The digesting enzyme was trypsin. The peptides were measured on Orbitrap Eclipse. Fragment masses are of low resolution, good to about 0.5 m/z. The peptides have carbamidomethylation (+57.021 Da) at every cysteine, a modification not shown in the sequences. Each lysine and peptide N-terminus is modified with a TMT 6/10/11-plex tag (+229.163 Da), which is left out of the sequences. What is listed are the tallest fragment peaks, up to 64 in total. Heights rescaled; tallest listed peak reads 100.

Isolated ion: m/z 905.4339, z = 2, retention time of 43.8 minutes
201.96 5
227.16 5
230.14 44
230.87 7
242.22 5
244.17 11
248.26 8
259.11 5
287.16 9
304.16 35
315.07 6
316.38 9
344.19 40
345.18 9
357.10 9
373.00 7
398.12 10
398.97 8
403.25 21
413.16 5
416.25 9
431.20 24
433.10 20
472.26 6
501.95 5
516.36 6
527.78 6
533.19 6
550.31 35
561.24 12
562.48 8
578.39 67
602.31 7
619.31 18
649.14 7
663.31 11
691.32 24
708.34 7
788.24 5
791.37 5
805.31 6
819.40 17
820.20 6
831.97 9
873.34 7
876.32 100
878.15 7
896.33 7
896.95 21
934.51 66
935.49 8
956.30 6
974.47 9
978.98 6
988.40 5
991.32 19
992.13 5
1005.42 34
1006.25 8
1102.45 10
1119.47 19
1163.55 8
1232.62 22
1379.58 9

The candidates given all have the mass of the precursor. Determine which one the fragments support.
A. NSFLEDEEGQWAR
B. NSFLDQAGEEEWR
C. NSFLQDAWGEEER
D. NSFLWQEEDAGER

Candidate C: NSFLQDAWGEEER. Matched fragment ions of the b and y series: 9 for A, 13 for B, 18 for C and 11 for D.

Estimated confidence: 99%
Labelled peaks: 876.32 [y7]; 578.39 [b3]; 934.51 [b6]; 344.19 [b1]; 304.16 [y2]; 550.31 [a3]; 1005.42 [b7]; 431.20 [b2]; 691.32 [b4]; 1232.62 [y10]; 403.25 [a2]; 433.10 [y3]; 991.32 [y8]; 1119.47 [y9]; 619.31 [y5]; 819.40 [b5]; 561.24 [b3-NH3]; 663.31 [a4]; 1102.45 [y9-NH3]; 1379.58 [y11]; 287.16 [y2-NH3]; 935.49 [b6 iso1]; 1006.25 [b7 iso1]; 1163.55 [a8]; 602.31 [y5-NH3]; 896.33 [parent-H2O(2+)]; 805.31 [y6]; 820.20 [b5 iso1]; 992.13 [y8 iso1]; 413.16 [b2-H2O]; 788.24 [y6-NH3]; 791.37 [a5]; 988.40 [b7-NH3]